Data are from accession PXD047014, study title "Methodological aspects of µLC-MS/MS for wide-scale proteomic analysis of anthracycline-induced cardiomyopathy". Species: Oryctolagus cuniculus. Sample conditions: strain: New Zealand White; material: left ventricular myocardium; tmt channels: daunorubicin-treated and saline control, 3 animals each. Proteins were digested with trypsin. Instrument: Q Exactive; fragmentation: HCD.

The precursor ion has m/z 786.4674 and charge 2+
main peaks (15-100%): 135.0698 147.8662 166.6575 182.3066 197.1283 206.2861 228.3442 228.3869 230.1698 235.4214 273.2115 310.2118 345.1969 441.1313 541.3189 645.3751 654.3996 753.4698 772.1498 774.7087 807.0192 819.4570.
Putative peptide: [TMT6plex]-DPVLVPQMSK[TMT6plex] - good
Mods: a TMT 6/10/11-plex tag on the N-terminus and a TMT 6/10/11-plex tag on K10; Precursor mass error: +2.8 ppm; Cleavages seen: 4 of 9; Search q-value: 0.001; Protein: ADAM metallopeptidase domain 2 (ADAM2, A0A5F9DME9); Protein's organism: Oryctolagus cuniculus; Precursor neutral mass: 1570.920 Da; Residues whose order the peaks leave open: P2-V3, P6-K10
Explained peaks:
  197.1283 PV internal
  230.1698 whole tag
  310.2118 PVL internal
  345.1969 b1
  541.3189 b3
  654.3996 b4
  753.4698 b5
  819.4570 y5